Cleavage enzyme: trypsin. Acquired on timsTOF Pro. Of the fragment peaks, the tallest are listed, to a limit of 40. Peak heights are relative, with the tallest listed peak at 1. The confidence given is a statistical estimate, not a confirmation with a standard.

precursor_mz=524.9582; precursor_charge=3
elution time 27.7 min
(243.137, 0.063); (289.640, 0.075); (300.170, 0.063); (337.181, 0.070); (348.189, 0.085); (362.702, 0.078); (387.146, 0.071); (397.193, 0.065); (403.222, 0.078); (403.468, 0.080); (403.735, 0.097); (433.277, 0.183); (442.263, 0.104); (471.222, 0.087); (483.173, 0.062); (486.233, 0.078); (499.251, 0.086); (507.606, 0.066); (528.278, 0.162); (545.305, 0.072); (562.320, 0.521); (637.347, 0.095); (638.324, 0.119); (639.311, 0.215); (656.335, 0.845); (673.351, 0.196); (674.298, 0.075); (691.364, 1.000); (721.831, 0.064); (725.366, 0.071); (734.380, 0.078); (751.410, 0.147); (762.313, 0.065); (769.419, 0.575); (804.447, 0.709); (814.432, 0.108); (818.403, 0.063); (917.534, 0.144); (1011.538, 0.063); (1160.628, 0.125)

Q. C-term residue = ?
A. Lysine, symbol K.

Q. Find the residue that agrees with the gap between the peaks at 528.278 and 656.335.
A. The observed gap, 128.057, agrees with the residue mass of glutamine (Q), 128.059.

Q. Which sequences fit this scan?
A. GKNIDQIIEEGTKK
Confidence: firm

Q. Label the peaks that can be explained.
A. y4 (433.277), y5 (562.320), y6 (691.364), y7 (804.447), y8 (917.534), y10 (1160.628), y11²⁺ (637.347), b3 (300.170), b5 (528.278), b6 (656.335), b7 (769.419), b9 (1011.538), y6-H2O (673.351), y6-H2O²⁺ (337.181), b6-H2O (638.324), b6-NH3 (639.311), b7-H2O (751.410), int(NIDQ) (471.222)

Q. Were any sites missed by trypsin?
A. Cleavage was missed after K2 and K13, for a total of 2.

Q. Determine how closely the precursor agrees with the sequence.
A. Calc. m/z 524.9579, error +0.6 ppm.

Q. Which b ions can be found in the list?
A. b3, b5, b6, b7 and b9.